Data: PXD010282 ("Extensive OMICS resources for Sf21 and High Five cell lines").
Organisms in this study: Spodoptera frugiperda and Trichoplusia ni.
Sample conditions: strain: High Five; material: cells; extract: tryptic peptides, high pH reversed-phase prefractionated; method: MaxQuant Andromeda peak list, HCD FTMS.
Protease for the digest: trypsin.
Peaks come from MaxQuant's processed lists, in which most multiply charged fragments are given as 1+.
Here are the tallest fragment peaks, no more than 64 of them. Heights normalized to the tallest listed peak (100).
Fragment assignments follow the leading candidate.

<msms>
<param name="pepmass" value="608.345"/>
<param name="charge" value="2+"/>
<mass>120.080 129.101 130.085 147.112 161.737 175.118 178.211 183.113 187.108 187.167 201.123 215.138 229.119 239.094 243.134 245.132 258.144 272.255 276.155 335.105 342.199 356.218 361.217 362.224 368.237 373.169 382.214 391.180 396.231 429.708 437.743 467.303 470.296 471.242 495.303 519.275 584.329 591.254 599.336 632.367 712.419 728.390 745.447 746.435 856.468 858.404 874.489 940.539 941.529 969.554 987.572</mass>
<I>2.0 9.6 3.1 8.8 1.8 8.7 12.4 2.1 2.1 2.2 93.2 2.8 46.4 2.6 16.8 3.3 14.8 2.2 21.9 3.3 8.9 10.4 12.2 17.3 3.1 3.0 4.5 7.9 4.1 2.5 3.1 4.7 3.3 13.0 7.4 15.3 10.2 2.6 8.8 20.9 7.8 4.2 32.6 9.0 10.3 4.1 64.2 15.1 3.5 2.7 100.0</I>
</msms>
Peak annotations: 147.112 is y1, 276.155 is y2, 391.180 is y3, 519.275 is y4, 632.367 is y5, 745.447 is y6, 874.489 is y7, 437.743 is y7^2, 987.572 is y8, 229.119 is b2, 342.199 is b3, 471.242 is b4, 584.329 is b5, 940.539 is b8, 129.101 is y1-H2O, 130.085 is y1-NH3, 258.144 is y2-H2O, 373.169 is y3-H2O, 856.468 is y7-H2O, 969.554 is y8-H2O, 201.123 is a2, 599.336 is prec-H2O^2, 215.138 is int(LE-CO), 243.134 is int(LE), 356.218 is int(ILE), 470.296 is int(LLKD)
Candidate sequences:
* DILELLKDEK	confident
Modified residues: none | Molecular formula: C54H94N12O19 | Theoretical neutral mass: 1214.6758 Da | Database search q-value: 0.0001 | Order not fixed by the main ion series: D1-I2